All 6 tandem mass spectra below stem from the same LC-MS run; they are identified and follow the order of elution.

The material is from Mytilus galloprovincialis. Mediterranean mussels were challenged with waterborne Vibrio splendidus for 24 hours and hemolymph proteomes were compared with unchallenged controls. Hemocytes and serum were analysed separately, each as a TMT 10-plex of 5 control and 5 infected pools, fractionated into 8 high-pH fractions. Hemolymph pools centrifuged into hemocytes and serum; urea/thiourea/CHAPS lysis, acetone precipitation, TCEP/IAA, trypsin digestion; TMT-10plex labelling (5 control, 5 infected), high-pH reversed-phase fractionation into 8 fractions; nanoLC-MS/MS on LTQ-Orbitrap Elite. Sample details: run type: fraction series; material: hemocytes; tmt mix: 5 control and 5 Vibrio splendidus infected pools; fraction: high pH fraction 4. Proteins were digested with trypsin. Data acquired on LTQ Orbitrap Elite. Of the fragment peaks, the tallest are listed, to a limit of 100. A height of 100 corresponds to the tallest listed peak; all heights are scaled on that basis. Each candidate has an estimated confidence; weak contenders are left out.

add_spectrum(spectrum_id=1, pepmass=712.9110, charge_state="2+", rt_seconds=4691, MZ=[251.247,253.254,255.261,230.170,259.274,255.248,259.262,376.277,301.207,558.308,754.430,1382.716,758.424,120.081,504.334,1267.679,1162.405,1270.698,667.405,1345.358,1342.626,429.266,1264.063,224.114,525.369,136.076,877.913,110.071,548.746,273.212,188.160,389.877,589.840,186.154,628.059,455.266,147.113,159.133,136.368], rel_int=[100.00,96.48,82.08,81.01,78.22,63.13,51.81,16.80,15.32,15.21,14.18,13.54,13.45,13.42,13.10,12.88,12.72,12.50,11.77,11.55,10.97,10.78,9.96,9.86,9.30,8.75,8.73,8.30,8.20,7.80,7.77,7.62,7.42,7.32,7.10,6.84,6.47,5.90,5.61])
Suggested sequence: (+229.16)-AQELSYQK(+229.16), fairly high
Backbone bonds with an ion: 7 of 7 | Taxon: Mytilus galloprovincialis | Order taken from the database: none
Peak annotations: {"immonium Y": 136.08, "intact tag": 230.17, "a_1": 273.21, "b_1": 301.21, "y_1": 376.28, "b_2": 429.27, "y_2": 504.33, "b_3": 558.31, "y_3": 667.41, "y_4": 754.43, "b_5": 758.42}

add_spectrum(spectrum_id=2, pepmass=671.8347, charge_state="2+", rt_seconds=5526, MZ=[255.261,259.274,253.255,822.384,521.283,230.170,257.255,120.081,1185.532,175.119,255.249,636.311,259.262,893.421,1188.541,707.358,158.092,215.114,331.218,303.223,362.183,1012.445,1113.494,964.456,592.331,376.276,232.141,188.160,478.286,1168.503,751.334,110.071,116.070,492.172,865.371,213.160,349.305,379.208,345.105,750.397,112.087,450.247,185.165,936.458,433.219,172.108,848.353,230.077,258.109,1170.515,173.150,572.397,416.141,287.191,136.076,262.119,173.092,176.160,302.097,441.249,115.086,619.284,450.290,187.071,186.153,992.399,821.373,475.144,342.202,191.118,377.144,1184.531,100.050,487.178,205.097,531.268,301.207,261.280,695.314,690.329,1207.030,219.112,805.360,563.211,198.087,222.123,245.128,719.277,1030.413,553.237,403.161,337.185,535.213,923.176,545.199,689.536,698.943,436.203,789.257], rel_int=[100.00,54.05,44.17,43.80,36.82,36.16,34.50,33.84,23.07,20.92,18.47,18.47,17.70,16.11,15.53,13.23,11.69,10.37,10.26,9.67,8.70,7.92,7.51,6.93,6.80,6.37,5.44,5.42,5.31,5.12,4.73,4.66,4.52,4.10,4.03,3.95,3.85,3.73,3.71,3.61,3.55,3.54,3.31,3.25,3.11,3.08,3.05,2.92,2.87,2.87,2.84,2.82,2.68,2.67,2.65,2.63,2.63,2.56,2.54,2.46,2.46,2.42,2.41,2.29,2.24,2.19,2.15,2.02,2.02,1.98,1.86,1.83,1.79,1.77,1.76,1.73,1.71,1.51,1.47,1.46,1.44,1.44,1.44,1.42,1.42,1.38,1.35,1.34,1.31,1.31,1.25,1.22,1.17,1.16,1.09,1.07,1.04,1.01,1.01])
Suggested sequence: (+229.16)-TFNDDAAFGR, high
Backbone bonds with an ion: 9 of 9 | Taxon: Mytilus galloprovincialis | Order taken from the database: none
Peak annotations: {"immonium R-NH3": 112.09, "immonium F": 120.08, "y_1-NH3": 158.09, "y_1": 175.12, "y_2-NH3": 215.11, "intact tag": 230.17, "y_2": 232.14, "internal DAA": 258.11, "internal DDA": 302.10, "a_1": 303.22, "b_1": 331.22, "internal NDD": 345.11, "y_3-NH3": 362.18, "internal FND": 377.14, "y_3": 379.21, "internal NDDA": 416.14, "y_4-NH3": 433.22, "y_4": 450.25, "a_2": 450.29, "b_2": 478.29, "internal FNDD": 492.17, "y_5": 521.28, "b_3": 592.33, "y_6-NH3": 619.28, "y_6": 636.31, "b_4-NH3": 690.33, "b_4": 707.36, "y_7": 751.33, "b_5-NH3": 805.36, "b_5": 822.38, "y_8-NH3": 848.35, "b_6": 893.42, "a_7": 936.46, "b_7": 964.46, "y_9": 1012.45}

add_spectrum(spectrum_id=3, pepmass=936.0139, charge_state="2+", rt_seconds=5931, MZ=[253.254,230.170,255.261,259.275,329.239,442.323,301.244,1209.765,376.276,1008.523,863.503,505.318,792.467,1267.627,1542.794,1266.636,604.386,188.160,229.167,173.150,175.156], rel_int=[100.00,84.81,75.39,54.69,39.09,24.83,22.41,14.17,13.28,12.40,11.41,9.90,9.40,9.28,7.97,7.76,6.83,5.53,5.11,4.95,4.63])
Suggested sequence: (+229.16)-VLYGGSSDASTVEK(+229.16), high
Backbone bonds with an ion: 8 of 13 | Order taken from the database: G4-D8, S10-T11
Peak annotations: {"intact tag": 230.17, "a_1": 301.24, "b_1": 329.24, "y_1": 376.28, "b_2": 442.32, "y_2": 505.32, "y_3": 604.39, "y_5": 792.47, "y_6": 863.50, "b_8": 1008.52, "y_11": 1266.64, "b_11": 1267.63, "y_13": 1542.79}

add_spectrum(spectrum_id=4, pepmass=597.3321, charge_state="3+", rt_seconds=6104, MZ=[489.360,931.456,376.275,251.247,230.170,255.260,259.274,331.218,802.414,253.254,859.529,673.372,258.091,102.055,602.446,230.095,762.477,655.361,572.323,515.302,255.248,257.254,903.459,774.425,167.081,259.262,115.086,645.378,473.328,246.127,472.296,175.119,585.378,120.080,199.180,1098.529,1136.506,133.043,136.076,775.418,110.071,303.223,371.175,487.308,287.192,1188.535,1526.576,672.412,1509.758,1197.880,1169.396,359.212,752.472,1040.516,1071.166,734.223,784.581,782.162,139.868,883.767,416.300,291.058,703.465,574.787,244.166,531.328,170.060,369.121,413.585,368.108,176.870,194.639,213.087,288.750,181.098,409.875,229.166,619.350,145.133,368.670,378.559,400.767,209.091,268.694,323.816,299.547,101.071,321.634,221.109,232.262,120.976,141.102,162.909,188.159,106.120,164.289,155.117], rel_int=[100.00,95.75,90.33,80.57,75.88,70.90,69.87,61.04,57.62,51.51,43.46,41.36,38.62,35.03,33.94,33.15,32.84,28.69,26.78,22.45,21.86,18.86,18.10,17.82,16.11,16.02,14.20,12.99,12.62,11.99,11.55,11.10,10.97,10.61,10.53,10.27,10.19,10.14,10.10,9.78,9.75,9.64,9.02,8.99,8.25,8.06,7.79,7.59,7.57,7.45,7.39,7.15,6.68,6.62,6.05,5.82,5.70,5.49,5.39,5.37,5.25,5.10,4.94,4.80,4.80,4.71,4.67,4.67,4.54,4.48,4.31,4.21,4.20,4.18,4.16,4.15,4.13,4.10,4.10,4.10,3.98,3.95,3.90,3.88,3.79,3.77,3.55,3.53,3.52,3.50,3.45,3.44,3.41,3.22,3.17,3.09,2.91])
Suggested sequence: (+229.16)-TPSGTEEPC(+57.02)LLK(+229.16), high
Backbone bonds with an ion: 10 of 11 | Taxon: Mytilus galloprovincialis | Order taken from the database: P2-S3
Peak annotations: {"immonium E": 102.06, "immonium C(cam)": 133.04, "internal PC(+57.02)-CO": 230.10, "intact tag": 230.17, "internal PC(+57.02)": 258.09, "a_1": 303.22, "b_1": 331.22, "internal PC(+57.02)L": 371.18, "y_1": 376.28, "a_3": 487.31, "y_2": 489.36, "b_3": 515.30, "b_4": 572.32, "y_3": 602.45, "a_5": 645.38, "b_5-H2O": 655.36, "b_5": 673.37, "y_4": 762.48, "b_6": 802.41, "y_5": 859.53, "a_7": 903.46, "b_7": 931.46, "b_9": 1188.54}

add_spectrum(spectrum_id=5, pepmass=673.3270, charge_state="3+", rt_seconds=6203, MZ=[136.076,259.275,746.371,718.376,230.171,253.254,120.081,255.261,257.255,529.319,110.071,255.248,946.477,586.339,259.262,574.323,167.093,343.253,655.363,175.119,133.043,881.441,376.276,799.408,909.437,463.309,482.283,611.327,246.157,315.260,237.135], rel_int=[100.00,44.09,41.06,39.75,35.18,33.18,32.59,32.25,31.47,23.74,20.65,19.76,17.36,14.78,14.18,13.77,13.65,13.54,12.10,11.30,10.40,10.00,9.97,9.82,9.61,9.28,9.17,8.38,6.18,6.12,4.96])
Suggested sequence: (+229.16)-IADGC(+57.02)YYFSTEHVAR, high
Backbone bonds with an ion: 11 of 14 | Taxon: Mytilus galloprovincialis | Order taken from the database: A2-D3, S9-T10, H12-V13
Peak annotations: {"immonium H": 110.07, "immonium F": 120.08, "immonium C(cam)": 133.04, "immonium Y": 136.08, "y_1": 175.12, "intact tag": 230.17, "internal HV": 237.14, "y_2": 246.16, "a_1": 315.26, "b_1": 343.25, "y_4": 482.28, "b_3": 529.32, "b_4": 586.34, "y_5": 611.33, "a_5": 718.38, "b_5": 746.37, "y_7": 799.41, "a_6": 881.44, "b_6": 909.44, "y_8": 946.48}

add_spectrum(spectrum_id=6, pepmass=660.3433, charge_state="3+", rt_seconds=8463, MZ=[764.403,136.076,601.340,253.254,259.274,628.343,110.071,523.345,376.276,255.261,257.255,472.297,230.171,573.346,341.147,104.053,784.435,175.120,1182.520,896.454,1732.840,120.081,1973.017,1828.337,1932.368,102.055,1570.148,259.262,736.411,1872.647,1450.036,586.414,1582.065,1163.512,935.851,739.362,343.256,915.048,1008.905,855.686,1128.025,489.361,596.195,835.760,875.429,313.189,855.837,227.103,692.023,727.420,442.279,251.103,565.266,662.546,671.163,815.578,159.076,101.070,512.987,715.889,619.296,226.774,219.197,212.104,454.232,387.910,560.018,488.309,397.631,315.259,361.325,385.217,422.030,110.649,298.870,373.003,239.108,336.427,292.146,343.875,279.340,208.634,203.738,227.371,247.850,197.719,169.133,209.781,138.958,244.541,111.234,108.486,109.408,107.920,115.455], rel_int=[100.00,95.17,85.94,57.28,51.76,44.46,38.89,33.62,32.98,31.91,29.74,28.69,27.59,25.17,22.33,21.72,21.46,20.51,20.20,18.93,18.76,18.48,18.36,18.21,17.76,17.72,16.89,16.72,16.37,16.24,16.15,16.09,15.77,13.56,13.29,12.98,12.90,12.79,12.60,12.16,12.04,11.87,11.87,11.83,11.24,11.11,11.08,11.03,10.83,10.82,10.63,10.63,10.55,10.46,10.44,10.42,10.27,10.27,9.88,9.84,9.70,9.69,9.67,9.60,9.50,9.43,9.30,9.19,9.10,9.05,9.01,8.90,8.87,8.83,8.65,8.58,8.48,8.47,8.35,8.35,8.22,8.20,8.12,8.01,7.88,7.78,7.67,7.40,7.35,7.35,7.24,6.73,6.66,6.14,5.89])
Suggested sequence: (+229.16)-LEEYMQATGVPENLR, high
Backbone bonds with an ion: 8 of 14 | Taxon: Mytilus galloprovincialis | Order taken from the database: M5-T8, P11-L14
Peak annotations: {"immonium Q": 101.07, "immonium E": 102.06, "immonium M": 104.05, "immonium Y": 136.08, "y_1": 175.12, "intact tag": 230.17, "a_1": 315.26, "internal PEN": 341.15, "b_1": 343.26, "y_3-NH3": 385.22, "internal PENL": 454.23, "b_2": 472.30, "a_3": 573.35, "b_3": 601.34, "y_5": 628.34, "y_6": 727.42, "a_4": 736.41, "b_4": 764.40, "y_7": 784.44}